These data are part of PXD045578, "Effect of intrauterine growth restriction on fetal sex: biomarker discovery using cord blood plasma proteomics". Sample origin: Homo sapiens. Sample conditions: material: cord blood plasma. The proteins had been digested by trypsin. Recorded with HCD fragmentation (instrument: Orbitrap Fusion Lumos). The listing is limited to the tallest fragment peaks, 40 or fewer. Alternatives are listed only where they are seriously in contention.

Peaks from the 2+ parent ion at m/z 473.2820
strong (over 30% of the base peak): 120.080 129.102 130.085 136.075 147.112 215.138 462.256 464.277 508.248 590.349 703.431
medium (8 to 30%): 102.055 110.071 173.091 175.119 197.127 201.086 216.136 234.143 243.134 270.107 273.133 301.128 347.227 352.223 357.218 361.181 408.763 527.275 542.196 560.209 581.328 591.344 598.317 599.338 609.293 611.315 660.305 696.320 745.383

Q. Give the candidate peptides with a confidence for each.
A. ELLKDLSK
Certainty: near certain, 99%

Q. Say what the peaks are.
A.
464.277 precursor-H2O²⁺
129.102 y1-H2O
215.138 a2
703.431 y6
147.112 y1
590.349 y5
462.256 y4
130.085 y1-NH3
243.134 b2
581.328 b5-H2O
234.143 y2
347.227 y3
216.136 y2-H2O
408.763 y7²⁺
102.055 a1
352.223 y6²⁺
599.338 b5
Apparently also in the isolation window: HYDGSYSTFGER [z=3] - y1 175.119, b2 301.128, y3 361.181, y4 508.248, b5 560.209, y5 609.293